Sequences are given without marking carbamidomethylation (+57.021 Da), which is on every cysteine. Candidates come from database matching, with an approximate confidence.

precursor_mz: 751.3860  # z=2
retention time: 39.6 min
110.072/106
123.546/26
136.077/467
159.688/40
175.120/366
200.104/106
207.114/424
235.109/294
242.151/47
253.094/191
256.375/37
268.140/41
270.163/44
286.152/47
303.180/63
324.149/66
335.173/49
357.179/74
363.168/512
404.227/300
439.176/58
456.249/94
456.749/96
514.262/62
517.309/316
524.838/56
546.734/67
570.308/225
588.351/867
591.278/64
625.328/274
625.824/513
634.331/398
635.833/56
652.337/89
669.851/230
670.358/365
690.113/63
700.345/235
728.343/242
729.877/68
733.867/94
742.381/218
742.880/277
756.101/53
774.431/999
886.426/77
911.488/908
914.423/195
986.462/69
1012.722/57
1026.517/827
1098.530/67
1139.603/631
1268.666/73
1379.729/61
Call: YAQLDHWALTQR 0.99
Modified residues: none | Molecular formula: C68H100N20O19 | Bond coverage: 11 of 11 | Protein: Leukocyte-associated immunoglobulin-like receptor 1 (LAIR1, Q6GTX8) | Location: 251-262 | Species: Homo sapiens | Residues whose order the peaks leave open: none
Peak annotations: 175.120 y1 | 303.180 y2 | 404.227 y3 | 517.309 y4 | 588.351 y5 | 774.431 y6 | 911.488 y7 | 456.249 y7(2+) | 1026.517 y8 | 1139.603 y9 | 570.308 y9(2+) | 634.331 y10(2+) | 669.851 y11(2+) | 235.109 b2 | 363.168 b3 | 591.278 b5 | 728.343 b6 | 914.423 b7 | 1098.530 b9 | 286.152 y2-NH3 | 625.328 y10-H2O(2+) | 625.824 y10-NH3(2+) | 207.114 a2 | 335.173 a3 | 700.345 a6 | 886.426 a7 | 742.381 prec-H2O(2+) | 742.880 prec-NH3(2+) | 200.104 int. AQ | 242.151 int. QL | 253.094 int. DH | 324.149 int. HW | 357.179 int. QLD | 439.176 int. DHW | 110.072 H immonium | 136.077 Y immonium | 456.749 y7(2+) M+1 | 670.358 y11(2+) M+1

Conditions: Organism(s): Homo sapiens. Method used for fragmentation: HCD.